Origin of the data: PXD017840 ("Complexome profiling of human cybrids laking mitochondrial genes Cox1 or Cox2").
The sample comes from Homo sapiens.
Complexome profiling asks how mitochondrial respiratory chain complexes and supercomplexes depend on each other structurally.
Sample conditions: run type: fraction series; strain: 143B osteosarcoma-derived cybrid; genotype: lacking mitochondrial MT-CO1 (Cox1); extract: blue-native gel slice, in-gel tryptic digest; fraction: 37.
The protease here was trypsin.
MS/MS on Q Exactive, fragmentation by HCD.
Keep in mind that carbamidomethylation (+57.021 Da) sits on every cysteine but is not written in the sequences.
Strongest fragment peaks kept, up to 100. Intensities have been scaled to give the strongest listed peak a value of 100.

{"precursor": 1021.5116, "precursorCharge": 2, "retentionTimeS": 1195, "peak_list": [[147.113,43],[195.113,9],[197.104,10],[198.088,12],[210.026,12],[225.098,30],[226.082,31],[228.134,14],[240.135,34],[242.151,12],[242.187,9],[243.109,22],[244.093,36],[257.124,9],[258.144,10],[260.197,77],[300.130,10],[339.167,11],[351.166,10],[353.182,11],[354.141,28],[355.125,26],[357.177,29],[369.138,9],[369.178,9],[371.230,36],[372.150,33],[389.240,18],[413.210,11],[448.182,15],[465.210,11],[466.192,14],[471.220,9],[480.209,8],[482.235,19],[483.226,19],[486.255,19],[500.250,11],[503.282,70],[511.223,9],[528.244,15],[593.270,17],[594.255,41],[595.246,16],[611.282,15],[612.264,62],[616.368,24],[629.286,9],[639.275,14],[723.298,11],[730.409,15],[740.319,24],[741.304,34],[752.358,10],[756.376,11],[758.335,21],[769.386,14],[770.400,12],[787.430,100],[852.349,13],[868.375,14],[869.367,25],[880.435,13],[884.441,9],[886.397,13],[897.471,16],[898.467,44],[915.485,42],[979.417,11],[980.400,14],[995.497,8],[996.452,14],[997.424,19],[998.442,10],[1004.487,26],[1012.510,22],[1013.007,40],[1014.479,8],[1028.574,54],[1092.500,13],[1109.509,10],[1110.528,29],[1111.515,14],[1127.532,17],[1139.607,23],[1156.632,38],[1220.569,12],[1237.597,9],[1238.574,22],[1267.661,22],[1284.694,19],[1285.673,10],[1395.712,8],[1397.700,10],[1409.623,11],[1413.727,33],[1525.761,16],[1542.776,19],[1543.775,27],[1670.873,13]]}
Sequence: QNEKEEQQLQGNINELK (confident, 99%)
Modifications: none; Calculated mass: 2041.0076 Da; Precursor error: +0.5 ppm; Matched intensity: 73%; Cleavages seen: 15 of 16; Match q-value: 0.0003; Species: Homo sapiens; Neutral mass: 2041.009 Da; Residues the ladder does not order: Q1-N2
Marked peaks: [(147.11, "y1"), (225.10, "b2-H2O"), (226.08, "b2-NH3"), (228.13, "int(NI)"), (240.14, "int(EK-H2O)"), (242.15, "int(QL)"), (242.19, "y2-H2O"), (243.11, "b2"), (244.09, "int(NE)"), (257.12, "int(QQ)"), (258.14, "int(EK)"), (260.20, "y2"), (300.13, "int(QGN)"), (339.17, "int(INE-H2O)"), (354.14, "b3-H2O"), (355.13, "b3-NH3"), (357.18, "int(INE)"), (371.23, "y3-H2O"), (372.15, "b3"), (389.24, "y3"), (471.22, "int(NINE)"), (482.24, "b4-H2O"), (486.26, "y4-NH3"), (500.25, "b4"), (503.28, "y4"), (611.28, "b5-H2O"), (612.26, "b5-NH3"), (616.37, "y5"), (629.29, "b5"), (730.41, "y6"), (740.32, "b6-H2O"), (741.30, "b6-NH3"), (758.34, "b6"), (770.40, "y7-NH3"), (787.43, "y7"), (868.38, "b7-H2O"), (869.37, "b7-NH3"), (886.40, "b7"), (897.47, "y8-H2O"), (898.47, "y8-NH3"), (915.49, "y8"), (997.42, "b8-NH3"), (1012.51, "prec-H2O++"), (1013.01, "prec-NH3++"), (1028.57, "y9"), (1127.53, "b9"), (1139.61, "y10-NH3"), (1156.63, "y10"), (1238.57, "b10-NH3"), (1267.66, "y11-NH3"), (1284.69, "y11"), (1395.71, "y12-H2O"), (1409.62, "b12-NH3"), (1413.73, "y12"), (1525.76, "y13-NH3"), (1542.78, "y13"), (1543.78, "y13 13C"), (1670.87, "y14")]